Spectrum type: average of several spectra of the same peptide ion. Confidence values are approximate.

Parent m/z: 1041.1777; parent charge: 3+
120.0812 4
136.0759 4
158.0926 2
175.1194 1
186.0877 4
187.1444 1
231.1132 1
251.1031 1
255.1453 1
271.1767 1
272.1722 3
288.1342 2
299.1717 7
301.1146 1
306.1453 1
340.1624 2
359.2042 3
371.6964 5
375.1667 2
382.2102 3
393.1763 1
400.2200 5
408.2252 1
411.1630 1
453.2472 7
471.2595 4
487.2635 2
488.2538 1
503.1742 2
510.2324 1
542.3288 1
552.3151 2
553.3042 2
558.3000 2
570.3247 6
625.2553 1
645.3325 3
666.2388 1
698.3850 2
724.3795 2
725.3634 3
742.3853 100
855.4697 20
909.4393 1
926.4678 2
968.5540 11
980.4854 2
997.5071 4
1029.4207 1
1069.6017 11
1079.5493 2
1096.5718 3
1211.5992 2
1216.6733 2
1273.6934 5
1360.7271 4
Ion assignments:
mz,ion
175.1194,y1
272.1722,y2
359.2042,y3
487.2635,y4
558.3000,y5
645.3325,y6
742.3853,y7
371.6964,y7++
855.4697,y8
968.5540,y9
1069.6017,y10
1216.6733,y11
1273.6934,y12
1360.7271,y13
186.0877,b2
299.1717,b3
400.2200,b4
471.2595,b5
570.3247,b6
698.3850,b7
926.4678,b9
997.5071,b10
1096.5718,b11
1211.5992,b12
255.1453,y2-NH3
724.3795,y7-H2O
725.3634,y7-NH3
382.2102,b4-H2O
453.2472,b5-H2O
552.3151,b6-H2O
553.3042,b6-NH3
909.4393,b9-NH3
980.4854,b10-NH3
1079.5493,b11-NH3
158.0926,a2
271.1767,a3
542.3288,a6
251.1031,internal YS
288.1342,internal GFT-H2O
301.1146,internal GQD
306.1453,internal GFT
393.1763,internal SGFT
120.0812,Imm-F
136.0759,Imm-Y
Top hit: NALTAVQNNAVDSGQDYSGFTLIPSAQSPR (firm, 99%)
Calculated monoisotopic mass: 3120.5112 Da
Backbone bonds with an ion: 23 of 29
Residues the ladder does not order: N1-A2, S13-Y17

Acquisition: Organism(s): Escherichia coli. Precursor fragmentation: HCD.